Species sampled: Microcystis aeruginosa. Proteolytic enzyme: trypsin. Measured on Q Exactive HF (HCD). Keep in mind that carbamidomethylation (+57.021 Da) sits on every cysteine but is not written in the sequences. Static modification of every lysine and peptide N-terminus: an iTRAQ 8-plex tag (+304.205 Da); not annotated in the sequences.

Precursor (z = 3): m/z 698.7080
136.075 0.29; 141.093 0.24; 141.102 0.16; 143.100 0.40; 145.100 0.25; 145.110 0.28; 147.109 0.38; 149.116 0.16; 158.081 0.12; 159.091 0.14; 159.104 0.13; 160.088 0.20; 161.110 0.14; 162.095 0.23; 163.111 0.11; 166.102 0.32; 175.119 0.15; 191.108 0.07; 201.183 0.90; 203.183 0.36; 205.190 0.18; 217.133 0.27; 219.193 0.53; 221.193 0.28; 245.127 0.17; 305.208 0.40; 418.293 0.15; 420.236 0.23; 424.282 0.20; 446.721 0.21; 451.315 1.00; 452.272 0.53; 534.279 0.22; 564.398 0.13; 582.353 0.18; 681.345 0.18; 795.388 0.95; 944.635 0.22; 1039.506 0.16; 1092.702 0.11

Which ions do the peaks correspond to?
y1 +K at 451.315 | y2 +M at 582.353 | b1 +D at 420.236 | b2 +N at 534.279 | b3 +F at 681.345 | b4 +N at 795.388 | b6 +PF at 1039.506 | tag ion at 305.208

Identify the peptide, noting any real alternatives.
DNFNPFVINFMK
How sure: 0.90

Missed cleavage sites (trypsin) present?
The peptide contains none.

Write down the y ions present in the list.
y1 and y2.

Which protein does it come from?
Glycogen synthase (glgA, B0JUK2), residues 198 to 209.

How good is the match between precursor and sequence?
The theoretical value, m/z 698.7149, yields a relative error of -9.9 ppm.